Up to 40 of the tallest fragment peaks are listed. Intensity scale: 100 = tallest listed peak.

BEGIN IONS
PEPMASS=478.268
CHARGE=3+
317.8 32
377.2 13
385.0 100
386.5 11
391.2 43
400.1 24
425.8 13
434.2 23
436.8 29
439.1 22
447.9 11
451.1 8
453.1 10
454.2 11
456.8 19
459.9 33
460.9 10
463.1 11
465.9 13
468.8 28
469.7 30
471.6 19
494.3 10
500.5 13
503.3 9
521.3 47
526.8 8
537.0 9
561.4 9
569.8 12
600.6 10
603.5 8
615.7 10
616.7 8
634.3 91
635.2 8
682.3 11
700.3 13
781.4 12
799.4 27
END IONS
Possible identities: {"ITGLLDSVISASEK": 0.90}
Elemental formula: C62H109N15O23 | Monoisotopic mass: 1431.7821 Da | Explained intensity: 46% | Bonds covered: 4 of 13 | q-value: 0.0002 | Neutral mass: 1431.782 Da | Order not fixed by the main ion series: I1-S7, A11-K14
Assignments:
mz,ion
434.2,y4
521.3,y5
634.3,y6
317.8,y6(2+)
700.3,b7
799.4,b8
400.1,b8(2+)
456.8,b9(2+)
500.5,b10(2+)
682.3,b7-H2O
781.4,b8-H2O
391.2,b8-H2O(2+)
447.9,b9-H2O(2+)
526.8,b11-H2O(2+)
635.2,y6+i

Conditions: The study covers Bathymodiolus thermophilus and Bathymodiolus azoricus. Conditions of this sample: material: gill tissue. Protease: trypsin. Fragment masses are of low resolution, good to about 0.5 m/z.